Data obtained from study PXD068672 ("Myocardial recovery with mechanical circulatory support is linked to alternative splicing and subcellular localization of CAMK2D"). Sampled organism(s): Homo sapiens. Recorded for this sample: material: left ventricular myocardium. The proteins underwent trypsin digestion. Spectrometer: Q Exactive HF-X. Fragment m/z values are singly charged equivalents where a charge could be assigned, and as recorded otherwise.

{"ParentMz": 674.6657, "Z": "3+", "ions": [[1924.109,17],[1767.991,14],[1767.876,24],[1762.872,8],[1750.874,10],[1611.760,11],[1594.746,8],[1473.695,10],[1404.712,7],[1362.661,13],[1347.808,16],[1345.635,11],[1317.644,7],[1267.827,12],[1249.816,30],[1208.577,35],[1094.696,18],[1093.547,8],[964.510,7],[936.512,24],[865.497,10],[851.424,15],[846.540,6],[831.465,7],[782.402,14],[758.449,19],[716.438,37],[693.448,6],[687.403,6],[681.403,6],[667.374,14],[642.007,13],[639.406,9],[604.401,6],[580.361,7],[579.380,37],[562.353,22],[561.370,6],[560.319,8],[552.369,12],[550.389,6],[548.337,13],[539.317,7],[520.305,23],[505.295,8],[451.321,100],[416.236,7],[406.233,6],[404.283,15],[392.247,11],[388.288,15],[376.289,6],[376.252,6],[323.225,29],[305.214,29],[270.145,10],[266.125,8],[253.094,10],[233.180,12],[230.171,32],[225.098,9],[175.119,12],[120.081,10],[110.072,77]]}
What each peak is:
451.321 → y(1)
579.380 → y(2)
716.438 → y(3)
831.465 → y(4)
416.236 → y(4)^2
392.247 → b(1)
520.305 → b(2)
667.374 → b(3)
782.402 → b(4)
561.370 → y(2)-18
562.353 → y(2)-17
1404.712 → y(9)-98
851.424 → b(5)-98
964.510 → b(6)-98
1093.547 → b(7)-98
1208.577 → b(8)-98
1345.635 → b(9)-98
1473.695 → b(10)-98
642.007 → p-98^3
225.098 → internal DH-28
253.094 → internal DH
266.125 → internal HQ
110.072 → H immonium
120.081 → F immonium
305.214 → tag ion
Top candidate: (tmtpro)-SQFDS(ph)LEDHQK(tmtpro)
Confidence: 0.99
Not ruled out: none close
Calculated mass: 2020.9752 Da
Share of listed intensity explained: 52%
Protein: DnaJ homolog subfamily C member 25 (DNAJC25, Q9H1X3)
Species: Homo sapiens
Neutral mass: 2020.975 Da